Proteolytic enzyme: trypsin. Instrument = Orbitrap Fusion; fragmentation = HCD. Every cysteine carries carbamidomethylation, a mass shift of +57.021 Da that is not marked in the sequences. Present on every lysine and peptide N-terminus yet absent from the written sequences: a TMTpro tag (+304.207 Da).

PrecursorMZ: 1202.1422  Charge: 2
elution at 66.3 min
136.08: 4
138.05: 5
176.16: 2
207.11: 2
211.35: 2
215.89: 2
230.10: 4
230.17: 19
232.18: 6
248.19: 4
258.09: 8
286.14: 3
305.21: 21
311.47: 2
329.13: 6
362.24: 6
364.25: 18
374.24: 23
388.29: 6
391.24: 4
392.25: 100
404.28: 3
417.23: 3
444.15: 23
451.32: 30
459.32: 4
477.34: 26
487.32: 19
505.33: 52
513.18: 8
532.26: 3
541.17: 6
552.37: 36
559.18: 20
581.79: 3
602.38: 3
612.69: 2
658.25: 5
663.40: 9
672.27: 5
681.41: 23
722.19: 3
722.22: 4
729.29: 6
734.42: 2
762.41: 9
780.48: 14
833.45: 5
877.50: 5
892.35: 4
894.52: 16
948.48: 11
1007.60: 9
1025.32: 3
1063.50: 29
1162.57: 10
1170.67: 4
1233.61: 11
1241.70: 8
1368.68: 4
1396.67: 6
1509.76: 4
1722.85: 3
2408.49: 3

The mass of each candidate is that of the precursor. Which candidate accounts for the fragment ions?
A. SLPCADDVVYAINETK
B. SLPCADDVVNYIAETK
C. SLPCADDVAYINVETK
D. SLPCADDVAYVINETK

Choice C, SLPCADDVAYINVETK. The counts of b and y ions that match are 13 for A, 13 for B, 20 for C and 17 for D.

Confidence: 0.99
Peak labels: immonium Y = 136.08; int. PC-CO = 230.10; int. PC = 258.09; int. DVA = 286.14; whole tag = 305.21; int. PCA = 329.13; a1 = 364.25; b1 = 392.25; int. PCAD = 444.15; y1 = 451.32; a2 = 477.34; b2-H2O = 487.32; b2 = 505.33; y2 = 552.37; int. PCADD = 559.18; b3 = 602.38; int. PCADDV = 658.25; y3-H2O = 663.40; y3 = 681.41; a4 = 734.42; b4 = 762.41; y4 = 780.48; b5 = 833.45; y5-NH3 = 877.50; y5 = 894.52; b6 = 948.48; y6 = 1007.60; b7 = 1063.50; b8 = 1162.57; y7 = 1170.67; b9 = 1233.61; y8 = 1241.70; a10 = 1368.68; b10 = 1396.67; b11 = 1509.76; b13 = 1722.85